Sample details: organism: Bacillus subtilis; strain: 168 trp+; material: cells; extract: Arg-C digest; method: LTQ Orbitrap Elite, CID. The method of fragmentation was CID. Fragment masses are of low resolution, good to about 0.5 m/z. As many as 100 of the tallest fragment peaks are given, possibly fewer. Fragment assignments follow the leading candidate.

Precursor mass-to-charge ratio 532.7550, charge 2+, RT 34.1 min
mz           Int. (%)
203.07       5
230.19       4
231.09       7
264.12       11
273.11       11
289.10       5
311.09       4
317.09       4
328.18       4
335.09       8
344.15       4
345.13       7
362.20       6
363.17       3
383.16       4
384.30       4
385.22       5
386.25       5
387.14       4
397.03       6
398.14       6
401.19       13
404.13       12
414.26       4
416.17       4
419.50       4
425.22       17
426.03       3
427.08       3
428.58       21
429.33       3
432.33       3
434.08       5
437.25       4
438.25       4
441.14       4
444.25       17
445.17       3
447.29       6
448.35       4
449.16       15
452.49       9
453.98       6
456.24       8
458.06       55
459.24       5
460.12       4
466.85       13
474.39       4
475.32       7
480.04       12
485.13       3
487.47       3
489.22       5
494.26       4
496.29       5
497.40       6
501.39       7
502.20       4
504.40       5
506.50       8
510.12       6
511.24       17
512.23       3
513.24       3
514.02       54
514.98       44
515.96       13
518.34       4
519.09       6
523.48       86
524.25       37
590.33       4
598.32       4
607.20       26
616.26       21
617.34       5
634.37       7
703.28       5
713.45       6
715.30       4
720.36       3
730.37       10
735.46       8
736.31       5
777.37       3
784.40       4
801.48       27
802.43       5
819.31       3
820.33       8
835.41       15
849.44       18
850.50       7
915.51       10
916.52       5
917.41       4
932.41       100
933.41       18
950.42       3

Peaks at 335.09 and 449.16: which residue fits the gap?
A difference of 114.07 is observed; it matches asparagine (N), residue mass 114.04.

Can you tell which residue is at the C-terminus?
N, asparagine.

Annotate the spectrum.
{"y2 +MN": 264.12, "y3 +A": 335.09, "y4 +N": 449.16, "y6 +AS": 607.20, "y7 +L": 720.36, "y8 +D": 835.41, "b2 +TK": 230.19, "b3 +D": 345.13, "b6 +LAS": 616.26, "b7 +N": 730.37, "b8 +A": 801.48, "b8^2": 401.19, "b9 +M": 932.41, "b9^2": 466.85, "y7-17": 703.28, "b3-17": 328.18, "b4-17": 441.14, "b5-18": 511.24, "b6-18": 598.32, "b8-17": 784.40, "precursor-18^2": 523.48, "b6 isotope": 617.34, "b8 isotope": 802.43, "b9 isotope": 933.41}

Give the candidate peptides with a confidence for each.
1. TKDLASNAMN, near certain, 99%

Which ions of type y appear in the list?
y2, y3, y4, y6, y7 and y8.

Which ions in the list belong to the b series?
b2, b3, b6, b7, b8 and b9.